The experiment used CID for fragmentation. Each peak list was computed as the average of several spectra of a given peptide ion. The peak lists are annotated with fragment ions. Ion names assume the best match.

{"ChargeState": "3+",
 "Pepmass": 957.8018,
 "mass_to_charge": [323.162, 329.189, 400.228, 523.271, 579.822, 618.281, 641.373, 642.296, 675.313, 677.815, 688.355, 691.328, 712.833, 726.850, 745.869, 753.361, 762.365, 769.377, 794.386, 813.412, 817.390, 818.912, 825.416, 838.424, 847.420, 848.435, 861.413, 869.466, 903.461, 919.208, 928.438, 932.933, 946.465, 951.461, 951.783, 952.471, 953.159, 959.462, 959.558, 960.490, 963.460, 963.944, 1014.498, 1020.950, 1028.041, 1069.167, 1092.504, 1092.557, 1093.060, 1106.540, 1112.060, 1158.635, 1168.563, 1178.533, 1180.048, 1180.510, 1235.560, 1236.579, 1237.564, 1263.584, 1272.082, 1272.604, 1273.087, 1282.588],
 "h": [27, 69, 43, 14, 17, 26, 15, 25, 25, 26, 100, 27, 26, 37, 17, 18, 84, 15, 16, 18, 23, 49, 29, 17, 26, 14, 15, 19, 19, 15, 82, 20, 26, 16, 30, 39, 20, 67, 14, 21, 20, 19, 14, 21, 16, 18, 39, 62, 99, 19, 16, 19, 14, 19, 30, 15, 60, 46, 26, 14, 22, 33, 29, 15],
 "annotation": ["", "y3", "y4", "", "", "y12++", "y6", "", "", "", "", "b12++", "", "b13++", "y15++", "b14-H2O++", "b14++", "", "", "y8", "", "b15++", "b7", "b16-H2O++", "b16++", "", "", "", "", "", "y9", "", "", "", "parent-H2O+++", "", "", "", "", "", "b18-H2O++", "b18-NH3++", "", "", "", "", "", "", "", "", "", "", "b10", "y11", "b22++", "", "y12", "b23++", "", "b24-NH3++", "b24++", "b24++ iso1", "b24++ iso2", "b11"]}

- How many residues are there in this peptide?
  Residue count: 27.

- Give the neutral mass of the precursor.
  2870.384 Da, found by subtracting 1.00728 from the m/z and multiplying the difference by 3.

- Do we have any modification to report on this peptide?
  Yes, it carries deamidation on N20.

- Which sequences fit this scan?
  VSHWTTLDEVNVAAIGSYDN(+0.98)GQIAPGR, 0.95

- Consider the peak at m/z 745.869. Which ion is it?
  m/z 745.869 is identified as y15++, representing the last 15 residues (AAIGSYDNGQIAPGR), charge 2+.

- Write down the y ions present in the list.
  y3, y4, y6, y8, y9, y11, y12 and y15.

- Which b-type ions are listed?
  b7, b10, b11, b12, b13, b14, b15, b16, b22, b23 and b24.